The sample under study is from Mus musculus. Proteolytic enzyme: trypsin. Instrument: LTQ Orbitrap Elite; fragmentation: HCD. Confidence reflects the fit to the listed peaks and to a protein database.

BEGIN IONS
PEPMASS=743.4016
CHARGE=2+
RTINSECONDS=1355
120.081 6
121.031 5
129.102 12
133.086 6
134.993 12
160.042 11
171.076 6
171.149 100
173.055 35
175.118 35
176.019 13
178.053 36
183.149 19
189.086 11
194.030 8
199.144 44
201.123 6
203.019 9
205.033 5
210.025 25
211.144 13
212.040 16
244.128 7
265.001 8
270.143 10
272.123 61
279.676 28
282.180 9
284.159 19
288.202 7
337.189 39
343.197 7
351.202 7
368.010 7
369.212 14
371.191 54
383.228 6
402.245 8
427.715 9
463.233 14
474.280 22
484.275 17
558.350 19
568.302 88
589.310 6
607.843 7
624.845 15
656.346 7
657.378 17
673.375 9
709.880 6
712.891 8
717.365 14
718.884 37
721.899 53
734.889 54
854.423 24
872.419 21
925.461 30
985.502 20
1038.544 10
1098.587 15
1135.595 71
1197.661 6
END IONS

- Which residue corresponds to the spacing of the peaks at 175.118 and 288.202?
  Gap of 113.084 observed, consistent with residue mass 113.084 for leucine or isoleucine (L/I).

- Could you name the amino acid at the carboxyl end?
  Arginine, symbol R.

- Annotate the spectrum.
  m/z 175.118: y1
m/z 288.202: y2
m/z 402.245: y3
m/z 558.350: y4
m/z 673.375: y5
m/z 607.843: y10^2
m/z 657.378: y11^2
m/z 173.055: b1
m/z 272.123: b2
m/z 371.191: b3
m/z 484.275: b4
m/z 656.346: b11^2
m/z 872.419: y7-17
m/z 985.502: y8-17
m/z 1098.587: y9-17
m/z 1197.661: y10-17
m/z 244.128: a2
m/z 343.197: a3
m/z 734.889: precursor-17^2

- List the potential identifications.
  [+43.0058]-EVVLLTDDRNLR (0.90)

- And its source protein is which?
  Telomerase-binding protein EST1A (Smg6, P61406), residues 1384 to 1395.

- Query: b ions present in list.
  b1, b2, b3, b4 and b11.

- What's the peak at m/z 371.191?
  The peak at m/z 371.191 comes from b3, that is, the first 3 residues (EVV), charge 1+.